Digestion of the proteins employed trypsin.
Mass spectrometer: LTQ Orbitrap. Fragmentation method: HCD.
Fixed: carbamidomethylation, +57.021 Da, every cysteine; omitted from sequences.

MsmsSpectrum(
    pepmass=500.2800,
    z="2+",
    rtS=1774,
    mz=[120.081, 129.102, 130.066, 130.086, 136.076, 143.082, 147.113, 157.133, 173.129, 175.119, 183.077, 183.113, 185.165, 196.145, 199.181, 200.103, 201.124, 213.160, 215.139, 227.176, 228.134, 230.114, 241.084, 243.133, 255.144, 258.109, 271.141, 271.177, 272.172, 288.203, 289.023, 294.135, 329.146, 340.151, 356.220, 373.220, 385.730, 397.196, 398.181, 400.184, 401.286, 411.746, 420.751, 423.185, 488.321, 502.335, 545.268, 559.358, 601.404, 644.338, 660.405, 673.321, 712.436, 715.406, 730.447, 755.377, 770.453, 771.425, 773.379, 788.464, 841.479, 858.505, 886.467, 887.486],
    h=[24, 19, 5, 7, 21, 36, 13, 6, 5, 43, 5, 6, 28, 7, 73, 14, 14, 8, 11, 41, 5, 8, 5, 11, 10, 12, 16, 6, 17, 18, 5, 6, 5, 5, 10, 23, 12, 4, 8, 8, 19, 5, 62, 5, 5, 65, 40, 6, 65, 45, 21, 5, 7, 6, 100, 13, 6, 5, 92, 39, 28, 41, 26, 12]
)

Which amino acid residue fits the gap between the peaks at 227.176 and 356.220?
Gap 129.044: glutamate (E), residue mass 129.043.

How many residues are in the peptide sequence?
Number of residues: 9.

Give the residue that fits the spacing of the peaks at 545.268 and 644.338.
Between the peaks lies a gap of 99.070, matching valine (V), for which the residue mass is 99.068.

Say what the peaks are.
175.119	y1
272.172	y2
373.220	y3
545.268	y5
644.338	y6
773.379	y7
886.467	y8
227.176	b2
356.220	b3
255.144	y2-NH3
199.181	a2

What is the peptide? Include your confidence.
ILEVGDTPR (confident)

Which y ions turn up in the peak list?
y1, y2, y3, y5, y6, y7 and y8.

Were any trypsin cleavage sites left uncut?
There are none.